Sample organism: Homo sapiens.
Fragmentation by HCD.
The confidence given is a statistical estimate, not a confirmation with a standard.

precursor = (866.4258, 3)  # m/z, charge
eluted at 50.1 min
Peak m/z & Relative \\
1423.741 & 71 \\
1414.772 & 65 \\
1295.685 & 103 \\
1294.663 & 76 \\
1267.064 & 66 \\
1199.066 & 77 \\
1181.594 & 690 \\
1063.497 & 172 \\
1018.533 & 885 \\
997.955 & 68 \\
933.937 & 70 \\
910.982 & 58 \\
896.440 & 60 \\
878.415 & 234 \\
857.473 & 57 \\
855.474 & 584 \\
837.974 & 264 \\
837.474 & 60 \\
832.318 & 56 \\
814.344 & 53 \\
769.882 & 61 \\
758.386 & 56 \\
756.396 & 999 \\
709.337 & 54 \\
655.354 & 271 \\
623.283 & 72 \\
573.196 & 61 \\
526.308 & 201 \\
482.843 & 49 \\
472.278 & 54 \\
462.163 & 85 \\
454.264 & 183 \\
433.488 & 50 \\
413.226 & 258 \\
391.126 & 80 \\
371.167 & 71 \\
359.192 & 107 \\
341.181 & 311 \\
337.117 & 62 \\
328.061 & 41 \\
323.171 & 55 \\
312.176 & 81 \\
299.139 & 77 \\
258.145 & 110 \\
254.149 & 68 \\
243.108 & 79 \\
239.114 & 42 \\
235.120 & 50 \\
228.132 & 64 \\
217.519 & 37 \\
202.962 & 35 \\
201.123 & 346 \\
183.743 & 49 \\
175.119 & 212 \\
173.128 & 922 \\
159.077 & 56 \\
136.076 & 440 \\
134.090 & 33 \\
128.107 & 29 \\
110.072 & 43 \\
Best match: SIGTINQQAM(ox)DQLYYVTELTHR
Chance of being right: 99%
Alternative assignments: -
Mods: oxidation on M10
Calculated monoisotopic mass: 2596.2592 Da
Share of listed intensity explained: 82%
Backbone bonds with an ion: 15 of 21
From protein: Guanylate-binding protein 1 (GBP1, P32455)
Neutral mass: 2596.256 Da
Residues the ladder does not order: S1-I2, N6-Q8, A9-Q12
Matched peaks:
- H immonium, 110.072
- Y immonium, 136.076
- int. GT, 159.077
- a2, 173.128
- y1, 175.119
- b2, 201.123
- int. IN, 228.132
- int. TH, 239.114
- int. NQ, 243.108
- b3, 258.145
- y2, 312.176
- b4-H2O, 341.181
- b4, 359.192
- int. NQQ, 371.167
- int. M(ox)DQ, 391.126
- y3, 413.226
- b5-H2O, 454.264
- int. QAM(ox)D, 462.163
- b5, 472.278
- y4, 526.308
- y5, 655.354
- y6, 756.396
- y7, 855.474
- y14++, 878.415
- b9-NH3, 896.440
- y15-NH3++, 933.937
- y16-NH3++, 997.955
- y8, 1018.533
- y17++, 1063.497
- y9, 1181.594
- y20++, 1199.066
- y10, 1294.663